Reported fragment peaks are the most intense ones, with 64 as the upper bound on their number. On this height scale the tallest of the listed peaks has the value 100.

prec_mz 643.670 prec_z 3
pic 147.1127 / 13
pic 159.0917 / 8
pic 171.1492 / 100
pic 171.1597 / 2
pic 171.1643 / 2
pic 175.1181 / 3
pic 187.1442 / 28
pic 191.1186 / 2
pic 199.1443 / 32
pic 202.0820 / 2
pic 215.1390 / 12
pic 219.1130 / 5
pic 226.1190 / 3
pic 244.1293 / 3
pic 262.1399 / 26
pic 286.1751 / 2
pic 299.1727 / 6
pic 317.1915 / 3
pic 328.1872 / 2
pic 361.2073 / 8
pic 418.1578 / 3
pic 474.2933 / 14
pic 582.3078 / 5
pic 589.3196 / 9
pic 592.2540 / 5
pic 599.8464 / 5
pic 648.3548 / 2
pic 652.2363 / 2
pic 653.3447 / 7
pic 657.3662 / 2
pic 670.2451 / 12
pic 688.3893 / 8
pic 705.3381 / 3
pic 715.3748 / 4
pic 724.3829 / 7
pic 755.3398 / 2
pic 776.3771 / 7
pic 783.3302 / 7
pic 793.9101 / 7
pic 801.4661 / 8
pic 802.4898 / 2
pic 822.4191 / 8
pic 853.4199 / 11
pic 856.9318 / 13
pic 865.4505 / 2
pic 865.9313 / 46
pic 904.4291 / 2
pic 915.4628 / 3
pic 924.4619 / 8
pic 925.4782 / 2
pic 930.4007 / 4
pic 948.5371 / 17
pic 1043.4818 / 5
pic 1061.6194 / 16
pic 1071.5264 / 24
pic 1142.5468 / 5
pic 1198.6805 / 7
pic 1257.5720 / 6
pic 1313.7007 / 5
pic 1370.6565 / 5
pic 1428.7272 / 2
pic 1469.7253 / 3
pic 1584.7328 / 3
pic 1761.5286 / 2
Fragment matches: {"147.11": "y1", "171.15": "a2", "199.14": "b2", "202.08": "int. SGG", "244.13": "y2-H2O", "262.14": "y2", "286.18": "b3", "328.19": "int. LVD", "361.21": "y3", "474.29": "y4", "589.32": "y5", "599.85": "y10^2", "648.35": "y11-H2O^2", "657.37": "y11^2", "688.39": "y6", "776.38": "b15-NH3^2", "793.91": "y14^2", "801.47": "y7", "822.42": "y15^2", "856.93": "y16-H2O^2", "865.93": "y16^2", "915.46": "y17^2", "948.54": "y8", "1061.62": "y9", "1198.68": "y10", "1313.70": "y11", "1428.73": "y12"}
Plausible peptides:
  VVSGGTDN[+0.9840]HLFLVDLVDK (prob. 99%)
Theoretical neutral mass: 1927.9891 Da
Matched intensity: 63%
Cleavages seen: 16 of 17
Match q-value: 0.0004
Source protein: Serine hydroxymethyltransferase (glyA, Q8XA55)
Position in protein: 309-326
Neutral mass: 1927.988 Da

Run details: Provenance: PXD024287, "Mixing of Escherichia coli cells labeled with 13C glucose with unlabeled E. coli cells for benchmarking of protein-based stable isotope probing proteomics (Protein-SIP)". This one is from Escherichia coli. Benchmark for protein-based stable isotope probing (Protein-SIP) algorithms. Escherichia coli was grown to near-complete labeling on M9 glucose in which 1% or 10% of the glucose was single-carbon (13C2) or fully labeled (13C1-6) 13C glucose, in triplicate cultures. Labeled cells were then mixed with unlabeled cells at fixed ratios (50% to 99% unlabeled) to test quantification of partial labeling. Experimental condition: strain: K-12; material: cell pellet; medium: M9 minimal medium with glucose. Protein cleavage by trypsin. Instrument and fragmentation method: Q Exactive Plus, HCD.